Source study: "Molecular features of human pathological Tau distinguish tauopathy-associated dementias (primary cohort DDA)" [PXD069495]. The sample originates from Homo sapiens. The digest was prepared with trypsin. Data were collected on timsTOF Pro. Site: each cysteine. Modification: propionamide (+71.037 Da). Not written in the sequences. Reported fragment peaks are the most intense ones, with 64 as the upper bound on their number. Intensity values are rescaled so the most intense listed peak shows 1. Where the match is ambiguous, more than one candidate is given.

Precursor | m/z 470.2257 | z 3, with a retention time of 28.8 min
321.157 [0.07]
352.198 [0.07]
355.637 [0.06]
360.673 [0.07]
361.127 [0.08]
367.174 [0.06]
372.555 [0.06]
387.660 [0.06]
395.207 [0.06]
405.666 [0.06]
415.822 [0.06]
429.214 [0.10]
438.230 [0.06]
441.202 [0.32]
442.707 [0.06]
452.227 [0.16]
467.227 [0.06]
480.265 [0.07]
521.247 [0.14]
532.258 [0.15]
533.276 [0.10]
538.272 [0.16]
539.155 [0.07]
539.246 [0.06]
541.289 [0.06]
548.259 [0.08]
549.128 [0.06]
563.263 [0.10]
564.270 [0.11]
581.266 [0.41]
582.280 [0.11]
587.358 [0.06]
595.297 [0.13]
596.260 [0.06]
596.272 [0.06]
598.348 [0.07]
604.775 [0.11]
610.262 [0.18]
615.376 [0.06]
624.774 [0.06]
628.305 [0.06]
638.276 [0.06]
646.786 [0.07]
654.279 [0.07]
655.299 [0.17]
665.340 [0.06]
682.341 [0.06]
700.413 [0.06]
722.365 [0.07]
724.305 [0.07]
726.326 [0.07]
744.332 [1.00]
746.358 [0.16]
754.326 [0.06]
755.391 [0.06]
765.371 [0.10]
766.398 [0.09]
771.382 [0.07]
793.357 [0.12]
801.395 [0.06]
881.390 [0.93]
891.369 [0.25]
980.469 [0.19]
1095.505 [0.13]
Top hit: VTNNVHYENYR, confident, 99%
Chemical formula: C61H89N19O20
Theoretical neutral mass: 1407.6531 Da
Precursor error: +1.5 ppm
Cleavages seen: 7 of 10
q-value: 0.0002
From protein: Septin-7 (SEPTIN7, Q16181)
Species: Homo sapiens
Termini: one end was not made by the enzyme
Order taken from the database: N9-R11
Ion assignments:
321.157 [0.07] "y2-NH3"
352.198 [0.07] "?"
355.637 [0.06] "?"
360.673 [0.07] "?"
361.127 [0.08] "?"
367.174 [0.06] "?"
372.555 [0.06] "?"
387.660 [0.06] "?"
395.207 [0.06] "?"
405.666 [0.06] "?"
415.822 [0.06] "?"
429.214 [0.10] "b4"
438.230 [0.06] "?"
441.202 [0.32] "y6++"
442.707 [0.06] "?"
452.227 [0.16] "y3"
467.227 [0.06] "?"
480.265 [0.07] "?"
521.247 [0.14] "?"
532.258 [0.15] "?"
533.276 [0.10] "?"
538.272 [0.16] "?"
539.155 [0.07] "?"
539.246 [0.06] "y8-NH3++"
541.289 [0.06] "?"
548.259 [0.08] "?"
549.128 [0.06] "?"
563.263 [0.10] "y4-H2O"
564.270 [0.11] "?"
581.266 [0.41] "y4"
582.280 [0.11] "?"
587.358 [0.06] "?"
595.297 [0.13] "?"
596.260 [0.06] "y9-NH3++"
596.272 [0.06] "?"
598.348 [0.07] "?"
604.775 [0.11] "y9++"
610.262 [0.18] "?"
615.376 [0.06] "?"
624.774 [0.06] "?"
628.305 [0.06] "?"
638.276 [0.06] "?"
646.786 [0.07] "y10-NH3++"
654.279 [0.07] "?"
655.299 [0.17] "y10++"
665.340 [0.06] "b6"
682.341 [0.06] "?"
700.413 [0.06] "?"
722.365 [0.07] "?"
724.305 [0.07] "?"
726.326 [0.07] "y5-H2O"
744.332 [1.00] "y5"
746.358 [0.16] "?"
754.326 [0.06] "?"
755.391 [0.06] "?"
765.371 [0.10] "?"
766.398 [0.09] "?"
771.382 [0.07] "?"
793.357 [0.12] "?"
801.395 [0.06] "?"
881.390 [0.93] "y6"
891.369 [0.25] "?"
980.469 [0.19] "y7"
1095.505 [0.13] "?"